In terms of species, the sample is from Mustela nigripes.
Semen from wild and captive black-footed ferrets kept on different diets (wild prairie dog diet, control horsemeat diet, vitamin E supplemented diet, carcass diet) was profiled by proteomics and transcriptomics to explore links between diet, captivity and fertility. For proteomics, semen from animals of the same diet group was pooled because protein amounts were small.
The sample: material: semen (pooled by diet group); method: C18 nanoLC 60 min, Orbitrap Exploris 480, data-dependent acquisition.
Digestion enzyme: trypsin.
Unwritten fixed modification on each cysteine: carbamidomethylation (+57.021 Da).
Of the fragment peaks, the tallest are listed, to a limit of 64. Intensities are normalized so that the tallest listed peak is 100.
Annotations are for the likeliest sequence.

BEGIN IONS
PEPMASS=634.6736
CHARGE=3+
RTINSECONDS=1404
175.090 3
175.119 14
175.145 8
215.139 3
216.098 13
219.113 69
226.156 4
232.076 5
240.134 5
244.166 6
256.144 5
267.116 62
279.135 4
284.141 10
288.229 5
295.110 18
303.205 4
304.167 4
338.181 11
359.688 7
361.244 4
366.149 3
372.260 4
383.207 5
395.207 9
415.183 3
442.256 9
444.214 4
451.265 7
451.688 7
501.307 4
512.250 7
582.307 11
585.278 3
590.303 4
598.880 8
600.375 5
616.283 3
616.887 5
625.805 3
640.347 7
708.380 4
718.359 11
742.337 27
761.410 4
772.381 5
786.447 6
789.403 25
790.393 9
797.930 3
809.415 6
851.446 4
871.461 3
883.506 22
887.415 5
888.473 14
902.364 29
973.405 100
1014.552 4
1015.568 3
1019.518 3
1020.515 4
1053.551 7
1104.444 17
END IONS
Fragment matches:
226.156,y2-H2O
244.166,y2
359.688,b7 2+
372.260,y3
383.207,int(PWV)
395.207,b8 2+
415.183,int(MPW)
442.256,y7 2+
501.307,y4
512.250,int(PWVE)
590.303,b6
600.375,y5
640.347,int(PWVEK)
718.359,b7
761.410,y13-H2O 2+
772.381,b8-NH3
786.447,y6
789.403,b8
883.506,y7
888.473,b9
1014.552,y8
1019.518,b10
1020.515,b10 isotope
Possible peptides:
* AGHPLNQAVMPWVEKPK - confident, 99%
Mods: none; Elemental formula: C87H136N24O22S; Error: +0.4 ppm; Share of listed intensity explained: 25%; Protein: Polyserase-2-like (LOC123393969, A0A8U0SJC7); Residues: 485-501